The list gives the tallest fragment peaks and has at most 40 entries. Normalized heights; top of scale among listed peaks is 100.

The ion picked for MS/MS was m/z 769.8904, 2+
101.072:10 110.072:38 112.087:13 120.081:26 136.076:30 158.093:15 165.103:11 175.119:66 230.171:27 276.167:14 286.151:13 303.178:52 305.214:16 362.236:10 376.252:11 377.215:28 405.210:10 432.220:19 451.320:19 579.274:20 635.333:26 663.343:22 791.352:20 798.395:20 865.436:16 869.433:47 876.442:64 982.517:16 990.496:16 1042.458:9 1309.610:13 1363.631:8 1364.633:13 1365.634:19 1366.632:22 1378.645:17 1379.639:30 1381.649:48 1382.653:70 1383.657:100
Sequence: (+304.21)-GWDTTIEEQR
Estimated probability: 0.99
Backbone bonds with an ion: 6 of 9; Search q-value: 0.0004
Peaks accounted for: 175.119 -> y1; 303.178 -> y2; 432.220 -> y3; 876.442 -> y7; 362.236 -> b1; 663.343 -> b3; 865.436 -> b5; 158.093 -> y1-NH3; 286.151 -> y2-NH3; 101.072 -> Imm-Q; 112.087 -> Imm-R-NH3; 305.214 -> cleaved tag
Likely co-fragmented peptide: (+304.21)-ASGDYAIVIAHNPDSDTTR, 3+, precursor 769.72. Ions: 276.167 -> y2; 377.215 -> y3; 579.274 -> y5; 635.333 -> b4; 791.352 -> y7; 798.395 -> b5; 869.433 -> b6; 982.517 -> b7; 1042.458 -> y9

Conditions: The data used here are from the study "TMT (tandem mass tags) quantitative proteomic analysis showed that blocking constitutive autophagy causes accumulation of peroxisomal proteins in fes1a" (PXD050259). Species of origin: Arabidopsis thaliana. Sample conditions: material: seedlings; medium: MS solid medium. Proteolysis was carried out with trypsin. Setup: Q Exactive HF, HCD.